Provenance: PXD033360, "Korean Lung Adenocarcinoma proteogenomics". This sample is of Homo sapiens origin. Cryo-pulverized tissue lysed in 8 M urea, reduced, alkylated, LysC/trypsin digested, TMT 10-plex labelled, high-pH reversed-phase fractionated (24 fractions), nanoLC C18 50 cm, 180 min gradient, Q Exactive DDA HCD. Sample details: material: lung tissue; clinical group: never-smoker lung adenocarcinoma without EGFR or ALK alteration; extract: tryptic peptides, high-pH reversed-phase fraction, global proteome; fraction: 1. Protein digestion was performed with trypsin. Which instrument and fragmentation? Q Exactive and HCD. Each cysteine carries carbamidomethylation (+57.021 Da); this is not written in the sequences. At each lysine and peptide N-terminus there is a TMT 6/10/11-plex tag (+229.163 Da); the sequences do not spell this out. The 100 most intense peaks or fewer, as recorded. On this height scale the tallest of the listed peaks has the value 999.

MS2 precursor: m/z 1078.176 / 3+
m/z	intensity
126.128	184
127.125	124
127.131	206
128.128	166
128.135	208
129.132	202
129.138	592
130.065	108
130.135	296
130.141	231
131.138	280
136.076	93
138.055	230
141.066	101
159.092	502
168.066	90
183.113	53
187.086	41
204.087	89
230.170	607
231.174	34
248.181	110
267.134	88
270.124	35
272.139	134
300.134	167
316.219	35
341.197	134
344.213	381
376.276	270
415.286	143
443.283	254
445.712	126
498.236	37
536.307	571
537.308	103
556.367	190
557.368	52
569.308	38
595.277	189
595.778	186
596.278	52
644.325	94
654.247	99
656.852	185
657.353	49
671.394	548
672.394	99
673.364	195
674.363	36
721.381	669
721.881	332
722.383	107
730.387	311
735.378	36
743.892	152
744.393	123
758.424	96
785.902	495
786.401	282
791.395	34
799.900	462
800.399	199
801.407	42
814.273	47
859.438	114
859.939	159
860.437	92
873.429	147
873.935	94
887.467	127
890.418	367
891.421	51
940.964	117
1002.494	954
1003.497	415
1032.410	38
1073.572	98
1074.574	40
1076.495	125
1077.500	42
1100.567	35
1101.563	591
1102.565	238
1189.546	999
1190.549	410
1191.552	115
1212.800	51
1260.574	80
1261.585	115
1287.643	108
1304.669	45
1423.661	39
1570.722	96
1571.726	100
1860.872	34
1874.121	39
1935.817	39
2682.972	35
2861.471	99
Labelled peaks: 1189.546 y7+, 1002.494 b7+, 230.170 whole tag, 129.138 reporter ion, 1101.563 b8+, 536.307 y2+, 671.394 b4+, 159.092 imm W, 1003.497 b7+ M+1, 1190.549 y7+ M+1, 344.213 b1+, 890.418 y5+, 730.387 y4+, 130.135 reporter ion, 131.138 reporter ion, 376.276 y1+, 443.283 b2+, 1102.565 b8+ M+1, 130.141 reporter ion, 128.135 reporter ion, 127.131 reporter ion, 129.132 reporter ion, 673.364 y3+, 556.367 b3+, 595.277 y7++, 595.778 y7++ M+1, 126.128 reporter ion, 300.134 internal P(+15.99)W, 128.128 reporter ion, 415.286 a2+, 272.139 internal P(+15.99)W-CO, 887.467 b6+, 445.712 y5++, 1076.495 y6+, 127.125 reporter ion, 1191.552 y7+ M+2, 1261.585 y8+ M+1, 1287.643 b9+, 537.308 y2+ M+1, 1571.726 y10+ M+1, 654.247 internal P(+15.99)WCGH, 672.394 b4+ M+1, 1073.572 a8+, 1570.722 y10+, 758.424 b5+, 136.076 imm Y, 1260.574 y8+, 557.368 b3+ M+1, 596.278 y7++ M+2, 891.421 y5+ M+1, 814.273 internal P(+15.99)WCGHC, 1077.500 y6+ M+1, 1074.574 a8+ M+1, 674.363 y3+ M+1, 316.219 a1+, 231.174 whole tag M+1
Candidate: NVLDSEDVWM(+15.99)VEFYAP(+15.99)WCGHCK
Certainty: fairly confident
Close rivals: nothing close
Calculated mass: 3231.4870 Da
Explained intensity: 70%
From protein: Protein disulfide-isomerase A6 (PDIA6, Q15084)
Position in protein: 173-194
Precursor neutral mass: 3231.506 Da